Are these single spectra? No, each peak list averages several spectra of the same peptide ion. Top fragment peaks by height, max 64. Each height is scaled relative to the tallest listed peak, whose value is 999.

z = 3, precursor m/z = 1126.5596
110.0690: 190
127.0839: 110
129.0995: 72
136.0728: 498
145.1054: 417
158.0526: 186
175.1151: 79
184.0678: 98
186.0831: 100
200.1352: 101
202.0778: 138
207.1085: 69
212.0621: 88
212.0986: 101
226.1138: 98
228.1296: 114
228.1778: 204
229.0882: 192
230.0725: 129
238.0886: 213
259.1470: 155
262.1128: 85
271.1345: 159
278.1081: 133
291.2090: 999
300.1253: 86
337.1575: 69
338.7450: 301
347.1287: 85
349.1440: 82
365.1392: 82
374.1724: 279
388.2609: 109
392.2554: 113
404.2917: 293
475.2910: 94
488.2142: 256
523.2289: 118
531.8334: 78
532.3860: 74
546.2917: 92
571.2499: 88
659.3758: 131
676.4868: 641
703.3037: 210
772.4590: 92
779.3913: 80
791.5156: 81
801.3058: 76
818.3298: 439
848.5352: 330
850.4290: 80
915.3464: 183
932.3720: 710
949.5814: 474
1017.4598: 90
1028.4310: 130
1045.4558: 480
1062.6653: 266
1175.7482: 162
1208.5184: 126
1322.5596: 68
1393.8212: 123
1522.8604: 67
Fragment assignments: [(291.2090, "y1+ +K(+144.10)"), (404.2917, "y2+ +L"), (676.4868, "y3+ +K(+144.10)"), (338.7450, "y3++"), (791.5156, "y4+ +D"), (848.5352, "y5+ +G"), (949.5814, "y6+ +T"), (475.2910, "y6++"), (1062.6653, "y7+ +L"), (531.8334, "y7++"), (1175.7482, "y8+ +L"), (1393.8212, "y10+ +SM"), (1522.8604, "y11+ +E"), (259.1470, "b1+ +(+144.10)-N"), (374.1724, "b2+ +D"), (488.2142, "b3+ +N"), (703.3037, "b5+ +TN"), (818.3298, "b6+ +D"), (932.3720, "b7+ +N"), (1045.4558, "b8+ +I"), (1208.5184, "b9+ +Y"), (1322.5596, "b10+ +N"), (571.2499, "b4-H2O+"), (801.3058, "b6-NH3+"), (915.3464, "b7-NH3+"), (1028.4310, "b8-NH3+"), (1017.4598, "a8+"), (184.0678, "internal-NS-H2O"), (186.0831, "internal-NA"), (200.1352, "internal-NI-CO"), (202.0778, "internal-NS"), (228.1296, "internal-NI"), (229.0882, "internal-NN"), (230.0725, "internal-DN"), (262.1128, "internal-FN"), (278.1081, "internal-YN"), (300.1253, "internal-NNA"), (347.1287, "internal-YNS-H2O"), (349.1440, "internal-NSF"), (365.1392, "internal-YNS"), (546.2917, "internal-TGDK(+144.10)"), (136.0728, "immonium Y"), (145.1054, "cleaved tag")]
Likeliest peptide: (+144.10)-NDNTNDNIYNSFNNAESMLLTGDK(+144.10)LK(+144.10) [99%]
Mods: an iTRAQ 4-plex tag on the N-terminus, an iTRAQ 4-plex tag on K24 and an iTRAQ 4-plex tag on K26; Share of listed intensity explained: 80%; Order not shown by the fragments: T4-N5, S11-A15, S17-M18

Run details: The sample was obtained from Plasmodium falciparum. Fragmentation = HCD.